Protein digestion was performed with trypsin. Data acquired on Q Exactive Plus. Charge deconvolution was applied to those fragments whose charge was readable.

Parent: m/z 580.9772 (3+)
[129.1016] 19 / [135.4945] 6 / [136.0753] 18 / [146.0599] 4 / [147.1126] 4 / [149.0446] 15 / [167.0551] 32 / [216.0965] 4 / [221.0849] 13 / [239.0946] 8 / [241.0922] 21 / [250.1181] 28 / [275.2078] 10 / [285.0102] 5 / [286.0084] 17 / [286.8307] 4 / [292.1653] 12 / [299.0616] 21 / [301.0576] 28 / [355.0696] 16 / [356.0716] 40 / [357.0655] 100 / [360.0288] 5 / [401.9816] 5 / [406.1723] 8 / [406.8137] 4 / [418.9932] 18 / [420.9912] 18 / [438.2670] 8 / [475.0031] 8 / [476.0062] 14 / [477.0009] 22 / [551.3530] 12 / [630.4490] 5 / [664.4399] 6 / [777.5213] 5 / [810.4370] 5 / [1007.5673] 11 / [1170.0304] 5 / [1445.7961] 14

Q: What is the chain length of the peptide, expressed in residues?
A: A total of 14 residues.

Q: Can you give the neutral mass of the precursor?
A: The expression (m/z − 1.00728) × 3 evaluates to 1739.910 Da.

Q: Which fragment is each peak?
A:
147.1126,y1
275.2078,y2
438.2670,y3
551.3530,y4
664.4399,y5
777.5213,y6
1007.5673,y8
406.1723,b3
129.1016,y1-H2O
1445.7961,y12-H2O
250.1181,a2
136.0753,imm(Y)

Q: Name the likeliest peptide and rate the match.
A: NYQSLQDDLILYKK
Assignment confidence: 99%
Competing matches: none close